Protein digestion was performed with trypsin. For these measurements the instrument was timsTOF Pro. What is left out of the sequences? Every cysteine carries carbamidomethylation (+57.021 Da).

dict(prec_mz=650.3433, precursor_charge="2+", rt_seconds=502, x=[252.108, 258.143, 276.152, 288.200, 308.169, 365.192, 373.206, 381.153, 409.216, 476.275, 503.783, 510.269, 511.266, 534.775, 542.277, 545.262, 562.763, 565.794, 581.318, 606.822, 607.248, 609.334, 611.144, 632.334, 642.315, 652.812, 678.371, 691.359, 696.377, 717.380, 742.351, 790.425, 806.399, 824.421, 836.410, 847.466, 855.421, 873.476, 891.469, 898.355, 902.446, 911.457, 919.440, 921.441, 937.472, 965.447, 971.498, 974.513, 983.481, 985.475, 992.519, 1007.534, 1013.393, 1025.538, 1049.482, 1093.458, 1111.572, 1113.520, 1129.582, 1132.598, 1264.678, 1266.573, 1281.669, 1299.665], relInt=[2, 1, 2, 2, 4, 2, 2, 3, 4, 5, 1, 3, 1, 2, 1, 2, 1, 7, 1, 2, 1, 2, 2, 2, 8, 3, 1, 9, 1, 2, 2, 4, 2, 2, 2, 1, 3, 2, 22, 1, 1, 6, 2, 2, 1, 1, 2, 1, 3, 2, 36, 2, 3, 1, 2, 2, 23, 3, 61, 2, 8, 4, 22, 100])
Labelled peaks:
mz,ion
276.15,y2
476.28,y4
691.36,y6
790.43,y7
891.47,y8
992.52,y9
1129.58,y10
308.17,b3
409.22,b4
510.27,b5
609.33,b6
696.38,b7
824.42,b8
911.46,b9
258.14,y2-H2O
873.48,y8-H2O
974.51,y9-H2O
1111.57,y10-H2O
806.40,b8-H2O
Top candidate: AVHTTVSQSLEK - 0.99
Calculated mass: 1298.6830 Da; Share of listed intensity explained: 46%; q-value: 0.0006; Precursor neutral mass: 1298.672 Da; Peptide ends: one end was not made by the enzyme; Stretches of unproven order: A1-V2, E11-K12